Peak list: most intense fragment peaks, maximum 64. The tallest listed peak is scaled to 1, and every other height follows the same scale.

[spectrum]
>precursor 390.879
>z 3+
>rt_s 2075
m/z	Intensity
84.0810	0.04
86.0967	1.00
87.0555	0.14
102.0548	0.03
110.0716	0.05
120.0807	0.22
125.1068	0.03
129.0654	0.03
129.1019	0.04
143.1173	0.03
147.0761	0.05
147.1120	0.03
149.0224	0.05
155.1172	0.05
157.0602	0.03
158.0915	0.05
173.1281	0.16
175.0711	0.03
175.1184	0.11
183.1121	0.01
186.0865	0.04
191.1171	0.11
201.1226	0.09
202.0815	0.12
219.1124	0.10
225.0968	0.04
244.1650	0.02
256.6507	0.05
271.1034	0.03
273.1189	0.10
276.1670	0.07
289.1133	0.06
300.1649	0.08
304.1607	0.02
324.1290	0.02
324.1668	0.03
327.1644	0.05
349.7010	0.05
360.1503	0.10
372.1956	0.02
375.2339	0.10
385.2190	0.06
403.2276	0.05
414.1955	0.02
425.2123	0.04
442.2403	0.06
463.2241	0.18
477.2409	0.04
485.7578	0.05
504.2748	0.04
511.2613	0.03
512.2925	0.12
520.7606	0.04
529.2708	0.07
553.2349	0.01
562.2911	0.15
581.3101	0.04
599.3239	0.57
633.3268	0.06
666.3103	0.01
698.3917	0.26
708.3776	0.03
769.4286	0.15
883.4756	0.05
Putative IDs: {"LSSNAVSHVTR": "99%"}
Formula: C48H83N17O17 | Matched intensity: 74% | Bonds covered: 10 of 10 | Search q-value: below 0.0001 | Protein match: ATP-dependent RNA helicase DDX50 (Ddx50, Q99MJ9) | Location: 609-619 | Protein's organism: Mus musculus | Precursor neutral mass: 1169.615 Da
Peak annotations:
* 86.0967 = immonium L/I
* 87.0555 = immonium N
* 110.0716 = immonium H
* 147.0761 = int(SS-CO)
* 157.0602 = int(SS-H2O)
* 158.0915 = y1-NH3
* 173.1281 = a2
* 175.0711 = int(SS)
* 175.1184 = y1
* 183.1121 = b2-H2O
* 186.0865 = int(NA)
* 201.1226 = b2
* 202.0815 = int(SN)
* 225.0968 = int(SH)
* 256.6507 = y4²⁺
* 271.1034 = int(SSN-H2O)
* 273.1189 = int(SNA)
* 276.1670 = y2
* 289.1133 = int(SSN)
* 300.1649 = y5²⁺
* 324.1668 = int(VSH)
* 349.7010 = y6²⁺
* 360.1503 = int(SSNA)
* 375.2339 = y3
* 385.2190 = y7²⁺
* 425.2123 = int(SHVT)
* 442.2403 = y8²⁺
* 477.2409 = y9-NH3²⁺
* 485.7578 = y9²⁺
* 512.2925 = y4
* 520.7606 = y10-NH3²⁺
* 529.2708 = y10²⁺
* 581.3101 = y5-H2O
* 599.3239 = y5
* 698.3917 = y6
* 769.4286 = y7
* 883.4756 = y8

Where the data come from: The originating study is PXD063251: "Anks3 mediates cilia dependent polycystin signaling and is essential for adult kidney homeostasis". Species: Mus musculus. Recorded for this sample: strain: Pkd1 flox/flox; Pax8rtTA; TetOCre; material: primary kidney cell culture; extract: anti-Anks3 immunoprecipitate, 75 kDa gel band. Peptides were generated by digestion with trypsin. The measurements were made on Q Exactive Plus.